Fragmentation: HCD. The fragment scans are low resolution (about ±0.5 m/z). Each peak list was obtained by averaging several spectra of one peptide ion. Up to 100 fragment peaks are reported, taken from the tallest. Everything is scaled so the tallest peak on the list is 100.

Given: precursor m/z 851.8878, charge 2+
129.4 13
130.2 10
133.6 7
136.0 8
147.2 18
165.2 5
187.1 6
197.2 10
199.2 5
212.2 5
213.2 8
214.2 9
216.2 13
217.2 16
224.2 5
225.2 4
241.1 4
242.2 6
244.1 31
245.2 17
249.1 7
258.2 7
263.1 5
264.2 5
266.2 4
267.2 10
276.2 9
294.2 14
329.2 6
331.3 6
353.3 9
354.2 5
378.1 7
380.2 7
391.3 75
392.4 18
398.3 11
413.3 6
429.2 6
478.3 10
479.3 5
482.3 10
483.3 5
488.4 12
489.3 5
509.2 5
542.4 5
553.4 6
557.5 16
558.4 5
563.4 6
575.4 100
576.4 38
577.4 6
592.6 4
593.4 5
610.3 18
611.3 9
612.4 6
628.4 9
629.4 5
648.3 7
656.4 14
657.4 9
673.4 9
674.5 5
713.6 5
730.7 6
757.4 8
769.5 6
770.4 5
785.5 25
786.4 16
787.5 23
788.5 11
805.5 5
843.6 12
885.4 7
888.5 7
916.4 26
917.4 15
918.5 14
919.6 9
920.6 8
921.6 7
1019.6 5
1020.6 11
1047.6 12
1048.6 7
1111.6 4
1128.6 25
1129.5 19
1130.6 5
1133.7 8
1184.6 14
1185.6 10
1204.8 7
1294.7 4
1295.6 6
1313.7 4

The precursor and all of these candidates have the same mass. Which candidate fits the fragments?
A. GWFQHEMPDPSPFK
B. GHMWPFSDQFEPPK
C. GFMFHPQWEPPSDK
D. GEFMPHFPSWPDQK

GWFQHEMPDPSPFK, labeled A.

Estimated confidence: 0.99
Assigned peaks: 147.2: y1, 216.2: a2, 244.1: b2, 276.2: y2-H2O, 294.2: y2, 391.3: y3, 392.4: y3 M+1, 478.3: y4, 575.4: y5, 576.4: y5 M+1, 628.4: a5, 656.4: b5, 673.4: y6-NH3, 674.5: y6-NH3 M+1, 757.4: a6, 769.5: y7-H2O, 785.5: b6, 786.4: b6 M+1, 787.5: y7, 788.5: y7 M+1, 916.4: b7, 917.4: b7 M+1, 918.5: y8, 919.6: y8 M+1, 1047.6: y9, 1048.6: y9 M+1, 1111.6: b9-NH3, 1128.6: b9, 1129.5: b9 M+1, 1184.6: y10, 1185.6: y10 M+1